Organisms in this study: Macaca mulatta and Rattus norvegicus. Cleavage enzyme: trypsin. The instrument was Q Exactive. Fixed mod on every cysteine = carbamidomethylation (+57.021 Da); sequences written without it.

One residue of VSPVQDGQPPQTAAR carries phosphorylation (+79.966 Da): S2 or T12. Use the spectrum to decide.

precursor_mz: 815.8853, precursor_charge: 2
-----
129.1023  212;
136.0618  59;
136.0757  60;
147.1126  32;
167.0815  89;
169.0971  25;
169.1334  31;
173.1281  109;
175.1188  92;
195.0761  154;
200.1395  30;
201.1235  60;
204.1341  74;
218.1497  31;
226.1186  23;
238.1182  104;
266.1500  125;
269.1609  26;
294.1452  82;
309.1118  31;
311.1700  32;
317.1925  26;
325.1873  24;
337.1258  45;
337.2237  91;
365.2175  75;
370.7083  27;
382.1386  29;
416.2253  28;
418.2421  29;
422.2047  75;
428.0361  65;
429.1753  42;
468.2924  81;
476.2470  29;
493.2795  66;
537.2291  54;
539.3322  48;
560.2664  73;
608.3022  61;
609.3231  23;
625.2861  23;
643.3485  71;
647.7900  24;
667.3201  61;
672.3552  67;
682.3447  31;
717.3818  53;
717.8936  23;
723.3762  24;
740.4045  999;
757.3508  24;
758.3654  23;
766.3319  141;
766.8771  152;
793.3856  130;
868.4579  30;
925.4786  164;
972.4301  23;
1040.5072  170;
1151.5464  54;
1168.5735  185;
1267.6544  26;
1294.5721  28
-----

The modification is assigned to S2: VS(+79.97)PVQDGQPPQTAAR. The ion evidence from y(7) at 740.4045, y(10) at 1040.5072 and y(11) at 1168.5735 matches a modified S2 and not a modification on T12.

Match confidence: 99%
What each peak is: 169.10 -> b(2)-H3PO4, 175.12 -> y(1), 226.12 -> internal QP, 266.15 -> b(3)-H3PO4, 317.19 -> y(3), 325.19 -> internal PVQ, 365.22 -> b(4)-H3PO4, 370.71 -> y(7)++, 418.24 -> y(4), 429.18 -> internal QDGQ, 493.28 -> b(5)-H3PO4, 608.30 -> b(6)-H3PO4, 643.35 -> y(6), 723.38 -> y(7)-NH3, 740.40 -> y(7), 757.35 -> y(14)-H2O++, 793.39 -> b(8)-H3PO4, 868.46 -> y(8), 925.48 -> y(9), 1040.51 -> y(10), 1151.55 -> y(11)-NH3, 1168.57 -> y(11), 1267.65 -> y(12)